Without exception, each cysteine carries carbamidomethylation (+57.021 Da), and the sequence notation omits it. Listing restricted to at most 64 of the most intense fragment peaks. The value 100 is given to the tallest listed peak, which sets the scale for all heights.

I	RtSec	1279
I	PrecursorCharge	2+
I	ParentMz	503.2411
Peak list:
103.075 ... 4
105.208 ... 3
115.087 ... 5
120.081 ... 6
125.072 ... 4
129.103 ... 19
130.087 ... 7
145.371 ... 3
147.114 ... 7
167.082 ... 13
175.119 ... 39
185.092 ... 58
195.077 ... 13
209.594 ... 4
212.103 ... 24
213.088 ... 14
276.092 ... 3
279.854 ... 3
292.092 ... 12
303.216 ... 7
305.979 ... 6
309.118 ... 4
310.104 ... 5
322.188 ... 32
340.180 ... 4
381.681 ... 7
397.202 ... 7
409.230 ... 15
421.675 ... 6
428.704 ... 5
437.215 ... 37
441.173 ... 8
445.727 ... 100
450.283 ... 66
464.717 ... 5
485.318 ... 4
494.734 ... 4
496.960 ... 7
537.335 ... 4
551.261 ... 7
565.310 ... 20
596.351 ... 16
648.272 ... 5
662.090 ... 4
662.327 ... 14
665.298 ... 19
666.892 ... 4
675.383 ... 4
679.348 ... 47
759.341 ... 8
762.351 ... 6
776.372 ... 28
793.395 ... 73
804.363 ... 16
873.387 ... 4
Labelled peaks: {"147.114": "y1 +K", "303.216": "y2 +R", "450.283": "y3 +F", "565.310": "y4 +D", "679.348": "y5 +N", "340.180": "y5(2+)", "793.395": "y6 +N", "397.202": "y6(2+)", "445.727": "y7(2+) +P", "213.088": "b2 +DP", "441.173": "b4 +NN", "129.103": "y1-H2O", "130.087": "y1-NH3", "662.327": "y5-NH3", "776.372": "y6-NH3", "437.215": "y7-NH3(2+)", "195.077": "b2-H2O", "309.118": "b3-H2O", "310.104": "b3-NH3", "421.675": "b7-NH3(2+)", "185.092": "a2", "494.734": "precursor-NH3(2+)", "212.103": "internal-PN", "120.081": "imm(F)"}
Suggested sequence: DPNNDFRK (0.99)
Modifications: none | Elemental formula: C42H64N14O15 | Monoisotopic mass: 1004.4676 Da | From protein: Thioredoxin domain-containing protein 17 (TXNDC17, Q9BRA2) | Protein positions: 79-86 | Precursor neutral mass: 1004.468 Da | Order not fixed by the main ion series: none

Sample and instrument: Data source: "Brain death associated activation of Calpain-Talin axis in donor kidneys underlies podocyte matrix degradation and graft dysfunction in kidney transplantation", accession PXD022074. Organism of origin: Homo sapiens. Sample conditions: run type: fraction series; material: kidney cortex biopsy, pooled; fraction: gel slice 23. The digesting enzyme was trypsin. Acquisition was done on Q Exactive HF.